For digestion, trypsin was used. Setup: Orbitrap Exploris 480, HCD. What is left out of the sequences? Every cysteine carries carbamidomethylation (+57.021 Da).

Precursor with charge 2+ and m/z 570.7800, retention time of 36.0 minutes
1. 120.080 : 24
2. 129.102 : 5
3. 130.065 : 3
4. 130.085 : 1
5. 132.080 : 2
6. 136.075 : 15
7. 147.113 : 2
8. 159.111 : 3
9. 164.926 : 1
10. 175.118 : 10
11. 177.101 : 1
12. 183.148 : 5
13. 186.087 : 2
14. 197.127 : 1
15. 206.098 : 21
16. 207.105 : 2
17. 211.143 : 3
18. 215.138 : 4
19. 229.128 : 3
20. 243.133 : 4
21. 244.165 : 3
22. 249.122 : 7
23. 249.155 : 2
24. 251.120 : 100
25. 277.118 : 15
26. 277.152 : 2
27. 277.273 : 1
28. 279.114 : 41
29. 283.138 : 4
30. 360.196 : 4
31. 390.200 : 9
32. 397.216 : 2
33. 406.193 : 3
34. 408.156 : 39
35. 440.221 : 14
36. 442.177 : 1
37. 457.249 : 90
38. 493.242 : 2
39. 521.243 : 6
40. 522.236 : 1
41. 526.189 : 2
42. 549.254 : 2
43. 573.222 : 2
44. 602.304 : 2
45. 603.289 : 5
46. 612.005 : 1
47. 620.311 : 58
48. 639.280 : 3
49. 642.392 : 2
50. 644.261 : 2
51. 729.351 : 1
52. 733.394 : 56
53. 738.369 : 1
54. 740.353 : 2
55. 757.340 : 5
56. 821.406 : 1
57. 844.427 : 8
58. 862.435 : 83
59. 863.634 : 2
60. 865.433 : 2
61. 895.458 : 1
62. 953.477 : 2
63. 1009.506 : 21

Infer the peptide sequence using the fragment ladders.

Neutral mass 1139.545 Da (precursor m/z 570.7800, 2+).

y series, reading in from the C-terminus, initial value water plus a proton (19.018):
y1 175.118: +156.100 = R
y3 360.196: +185.078 = a gap, perhaps A + N, or G + Q
y4 457.249: +97.053 = P
y5 620.311: +163.062 = Y
y6 733.394: +113.083 = L/I
y7 862.435: +129.041 = E
y8 1009.506: +147.071 = F
Remaining mass between the last y ion and MH+: 131.05 = M

b ions in order from the N-terminus, measured from a proton (1.007):
b2 279.114: +278.107 = a gap, perhaps D + Y, or F + M
b3 408.156: +129.042 = E
b4 521.243: +113.087 = L/I

Partial sequence: MFELYP<185.078>R. Leu and Ile weigh the same, so both are written L.

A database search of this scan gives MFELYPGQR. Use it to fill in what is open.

GQ weighs 185.080, for the gap of 185.078.
Calculated mass 1139.543 Da; observed 1139.545 Da.

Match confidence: very high, 99%
Ion assignments: 120.080 [imm. F] | 136.075 [imm. Y] | 175.118 [y1] | 186.087 [internal-GQ] | 215.138 [internal-EL-CO] | 229.128 [y4^2] | 243.133 [internal-EL] | 249.122 [internal-FE-CO] | 251.120 [a2] | 277.118 [internal-FE] | 277.152 [internal-LY] | 279.114 [b2] | 283.138 [internal-PGQ] | 360.196 [y3] | 390.200 [internal-FEL] | 406.193 [internal-ELY] | 408.156 [b3] | 440.221 [y4-NH3] | 457.249 [y4] | 493.242 [a4] | 521.243 [b4] | 603.289 [y5-NH3] | 620.311 [y5] | 733.394 [y6] | 844.427 [y7-H2O] | 862.435 [y7] | 1009.506 [y8]